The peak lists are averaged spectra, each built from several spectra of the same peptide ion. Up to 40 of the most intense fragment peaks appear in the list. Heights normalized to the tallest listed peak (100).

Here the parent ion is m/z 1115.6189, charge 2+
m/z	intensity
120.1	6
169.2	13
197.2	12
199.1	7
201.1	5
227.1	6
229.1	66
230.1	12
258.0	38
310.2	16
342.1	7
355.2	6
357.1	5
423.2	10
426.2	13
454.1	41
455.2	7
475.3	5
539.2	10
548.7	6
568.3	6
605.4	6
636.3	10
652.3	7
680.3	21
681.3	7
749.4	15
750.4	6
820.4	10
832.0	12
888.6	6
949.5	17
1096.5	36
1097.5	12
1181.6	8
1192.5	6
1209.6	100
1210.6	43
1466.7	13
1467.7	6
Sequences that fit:
- HVDGNLLAEFIPC[Carbamidomethyl]PVLLLPL [confident, 99%]
PTMs: carbamidomethylation on C13
Peak labels: Imm-F 120.1; y2 229.1; y3 342.1; b10++ 548.7; y5 568.3; b11++ 605.4; b6 636.3; b7 749.4; b7 isotope 750.4; b8 820.4; b15++ 832.0; b16++ 888.6; b9 949.5; b10 1096.5; b10 isotope 1097.5; a11 1181.6; b11-NH3 1192.5; b11 1209.6; b11 isotope 1210.6; b13 1466.7; b13 isotope 1467.7

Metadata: This sample is of Zea mays origin. Fragmentation method: HCD. Expect fragment mass errors of up to 0.5 m/z.